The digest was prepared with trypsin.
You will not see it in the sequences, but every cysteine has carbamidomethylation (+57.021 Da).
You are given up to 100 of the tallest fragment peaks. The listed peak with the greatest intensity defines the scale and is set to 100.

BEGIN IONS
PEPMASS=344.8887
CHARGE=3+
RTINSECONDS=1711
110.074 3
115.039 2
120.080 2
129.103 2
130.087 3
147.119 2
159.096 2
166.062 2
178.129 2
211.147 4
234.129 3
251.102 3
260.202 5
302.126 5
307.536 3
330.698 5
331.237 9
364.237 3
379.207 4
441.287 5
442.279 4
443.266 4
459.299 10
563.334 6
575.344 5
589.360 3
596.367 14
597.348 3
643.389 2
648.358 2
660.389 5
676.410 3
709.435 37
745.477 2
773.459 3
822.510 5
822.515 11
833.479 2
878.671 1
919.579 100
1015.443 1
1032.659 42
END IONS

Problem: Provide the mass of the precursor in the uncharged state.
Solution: 1031.644 Da, from (m/z − 1.00728) × 3.

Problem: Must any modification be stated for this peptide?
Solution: No modification to report.

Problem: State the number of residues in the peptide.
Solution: 9 residues long.

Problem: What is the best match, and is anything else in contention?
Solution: IPLIHQALK (secure)

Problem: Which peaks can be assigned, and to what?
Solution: 110.074 -> H immonium | 129.103 -> y1-H2O | 130.087 -> y1-NH3 | 147.119 -> y1 | 211.147 -> b2 | 260.202 -> y2 | 331.237 -> y3 | 364.237 -> internal-LIH | 379.207 -> internal-IHQ | 441.287 -> y4-H2O | 442.279 -> y4-NH3 | 459.299 -> y4 | 596.367 -> y5 | 660.389 -> internal-PLIHQA | 709.435 -> y6 | 745.477 -> a7 | 773.459 -> b7 | 822.515 -> y7 | 919.579 -> y8 | 1032.659 -> prec

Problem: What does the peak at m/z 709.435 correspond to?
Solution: Peak at m/z 709.435, assigned y6: the last 6 residues (IHQALK), charge 1+.

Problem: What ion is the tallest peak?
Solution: The signal at m/z 919.579 is annotated y8: the last 8 residues (PLIHQALK), charge 1+.

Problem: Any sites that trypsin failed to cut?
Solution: No missed sites.